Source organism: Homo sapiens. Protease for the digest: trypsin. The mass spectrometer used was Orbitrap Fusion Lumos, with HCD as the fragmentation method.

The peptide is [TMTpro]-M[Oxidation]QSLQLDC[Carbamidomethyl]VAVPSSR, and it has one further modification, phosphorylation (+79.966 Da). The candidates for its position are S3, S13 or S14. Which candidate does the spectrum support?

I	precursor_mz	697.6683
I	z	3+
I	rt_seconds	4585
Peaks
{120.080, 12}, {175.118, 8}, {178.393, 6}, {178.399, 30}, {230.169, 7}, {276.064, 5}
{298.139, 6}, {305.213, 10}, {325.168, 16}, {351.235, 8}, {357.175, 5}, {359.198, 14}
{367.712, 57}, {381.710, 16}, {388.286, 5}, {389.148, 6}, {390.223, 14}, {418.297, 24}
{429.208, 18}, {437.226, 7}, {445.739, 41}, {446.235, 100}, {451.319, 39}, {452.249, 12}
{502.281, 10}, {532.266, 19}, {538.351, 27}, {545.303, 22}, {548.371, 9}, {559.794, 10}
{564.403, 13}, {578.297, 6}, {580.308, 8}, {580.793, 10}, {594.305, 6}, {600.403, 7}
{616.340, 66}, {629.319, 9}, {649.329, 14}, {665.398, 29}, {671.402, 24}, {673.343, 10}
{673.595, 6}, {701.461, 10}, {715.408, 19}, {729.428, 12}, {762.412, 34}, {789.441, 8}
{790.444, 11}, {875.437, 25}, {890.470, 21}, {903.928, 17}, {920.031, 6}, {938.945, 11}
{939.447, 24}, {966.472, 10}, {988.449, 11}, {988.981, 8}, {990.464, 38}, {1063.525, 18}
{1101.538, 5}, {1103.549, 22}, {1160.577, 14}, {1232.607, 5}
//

The site that agrees with y4 at 446.235, y6 at 616.340 and y9 at 990.464 is S3 and not S13. The fragment evidence, y4 at 446.235, y6 at 616.340 and y9 at 990.464, agrees with S3 but not with S14. Site: S3. Peptide: [TMTpro]-M[Oxidation]QS[Phospho]LQLDC[Carbamidomethyl]VAVPSSR.

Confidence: high, 99%
Ions assigned: {"175.12": "y1", "305.21": "cleaved tag", "357.18": "QLD internal", "389.15": "LDC[Carbamidomethyl] internal", "429.21": "y4-NH3", "446.24": "y4", "452.25": "b1", "545.30": "y5", "580.31": "b2", "616.34": "y6", "649.33": "b3-H3PO4", "715.41": "y7", "762.41": "b4-H3PO4", "875.44": "y8", "890.47": "b5-H3PO4", "988.45": "b5", "990.46": "y9", "1101.54": "b6", "1103.55": "y10"}